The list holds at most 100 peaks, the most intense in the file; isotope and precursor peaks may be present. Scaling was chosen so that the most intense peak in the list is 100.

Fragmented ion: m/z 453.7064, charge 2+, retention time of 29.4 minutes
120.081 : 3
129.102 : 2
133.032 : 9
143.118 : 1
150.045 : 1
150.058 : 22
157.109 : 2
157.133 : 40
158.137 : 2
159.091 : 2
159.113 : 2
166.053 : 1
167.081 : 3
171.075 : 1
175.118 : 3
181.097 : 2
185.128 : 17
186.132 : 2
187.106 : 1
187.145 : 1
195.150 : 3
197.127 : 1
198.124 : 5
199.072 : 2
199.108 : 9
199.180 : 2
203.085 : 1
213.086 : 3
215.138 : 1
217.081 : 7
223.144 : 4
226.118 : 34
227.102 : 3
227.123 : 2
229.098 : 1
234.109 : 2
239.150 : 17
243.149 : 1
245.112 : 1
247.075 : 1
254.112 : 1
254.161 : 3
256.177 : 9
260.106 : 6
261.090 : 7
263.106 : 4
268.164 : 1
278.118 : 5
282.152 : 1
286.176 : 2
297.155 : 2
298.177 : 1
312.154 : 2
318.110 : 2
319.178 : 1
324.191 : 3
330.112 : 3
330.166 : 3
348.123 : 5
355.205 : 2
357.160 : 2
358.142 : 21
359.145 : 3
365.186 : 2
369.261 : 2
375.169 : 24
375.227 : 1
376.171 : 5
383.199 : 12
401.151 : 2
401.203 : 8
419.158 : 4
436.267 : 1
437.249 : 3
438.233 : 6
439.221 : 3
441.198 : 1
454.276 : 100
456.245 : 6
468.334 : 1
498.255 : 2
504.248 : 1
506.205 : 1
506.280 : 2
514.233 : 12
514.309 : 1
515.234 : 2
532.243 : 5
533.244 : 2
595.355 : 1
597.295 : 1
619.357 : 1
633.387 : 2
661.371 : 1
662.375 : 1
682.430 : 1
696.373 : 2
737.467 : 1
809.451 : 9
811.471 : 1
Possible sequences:
- ALTDMPQM, 0.99
Modifications: none | Calculated monoisotopic mass: 905.3987 Da | Explained intensity: 48% | Bonds covered: 6 of 7 | Source protein: Fibrinogen alpha chain (FGA, P02671) | Location: 250-257 | Precursor neutral mass: 905.398 Da | Order taken from the database: A1-L2
Assignments: 150.058 -> y(1), 278.118 -> y(2), 375.169 -> y(3), 506.205 -> y(4), 185.128 -> b(2), 286.176 -> b(3), 401.203 -> b(4), 532.243 -> b(5), 260.106 -> y(2)-H2O, 261.090 -> y(2)-NH3, 357.160 -> y(3)-H2O, 358.142 -> y(3)-NH3, 268.164 -> b(3)-H2O, 514.233 -> b(5)-H2O, 157.133 -> a(2), 504.248 -> a(5), 187.145 -> internal LT-CO, 197.127 -> internal LT-H2O, 198.124 -> internal PQ-CO, 199.072 -> internal TD-H2O, 215.138 -> internal LT, 217.081 -> internal TD, 226.118 -> internal PQ, 247.075 -> internal DM, 312.154 -> internal LTD-H2O, 330.112 -> internal TDM-H2O, 330.166 -> internal LTD, 348.123 -> internal TDM, 158.137 -> a(2) iso1, 186.132 -> b(2) iso1, 227.123 -> internal PQ iso1, 359.145 -> y(3)-NH3 iso1, 376.171 -> y(3) iso1, 515.234 -> b(5)-H2O iso1, 533.244 -> b(5) iso1

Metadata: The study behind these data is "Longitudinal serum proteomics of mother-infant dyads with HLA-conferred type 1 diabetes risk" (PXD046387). The sample was prepared from Homo sapiens. Conditions of this sample: material: cord blood serum; clinical group: HLA-conferred type 1 diabetes risk; time: birth. The proteins had been digested by trypsin. Fragmentation: HCD; instrument: Q Exactive HF.